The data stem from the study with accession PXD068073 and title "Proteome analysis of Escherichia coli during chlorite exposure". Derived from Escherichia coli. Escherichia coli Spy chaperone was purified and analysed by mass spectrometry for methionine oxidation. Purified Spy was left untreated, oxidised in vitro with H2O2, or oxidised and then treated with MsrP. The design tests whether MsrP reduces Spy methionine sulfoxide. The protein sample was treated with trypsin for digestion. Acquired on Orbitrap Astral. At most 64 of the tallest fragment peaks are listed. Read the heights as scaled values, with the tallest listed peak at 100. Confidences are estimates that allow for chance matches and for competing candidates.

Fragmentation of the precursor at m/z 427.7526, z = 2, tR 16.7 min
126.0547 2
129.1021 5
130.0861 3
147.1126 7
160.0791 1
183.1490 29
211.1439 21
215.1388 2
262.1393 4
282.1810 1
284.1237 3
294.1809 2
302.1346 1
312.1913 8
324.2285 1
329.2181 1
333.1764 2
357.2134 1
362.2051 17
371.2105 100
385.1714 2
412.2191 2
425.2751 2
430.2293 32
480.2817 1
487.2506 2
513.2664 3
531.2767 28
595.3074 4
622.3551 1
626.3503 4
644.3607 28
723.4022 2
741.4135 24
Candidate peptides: {"LPLTPADK": "very high"}
Modified residues: none; Elemental formula: C39H67N9O12; Calculated monoisotopic mass: 853.4909 Da; Intensity explained: 97%; Bond coverage: 7 of 7; Neutral mass: 853.491 Da; Cleavage: one end was not made by the enzyme; Order not shown by the fragments: none
Labelled peaks:
y1-H2O 129.10
y1-NH3 130.09
y1 147.11
a2 183.15
b2 211.14
internal LT 215.14
y2 262.14
internal PAD 284.12
internal PLT-H2O 294.18
internal PLT 312.19
b3 324.23
y3 333.18
y7-H2O²⁺ 362.21
y7²⁺ 371.21
internal TPAD 385.17
y4-H2O 412.22
b4 425.28
y4 430.23
internal PLTPA 480.28
y5-H2O 513.27
y5 531.28
internal PLTPAD 595.31
y6-H2O 626.35
y6 644.36
y7-H2O 723.40
y7 741.41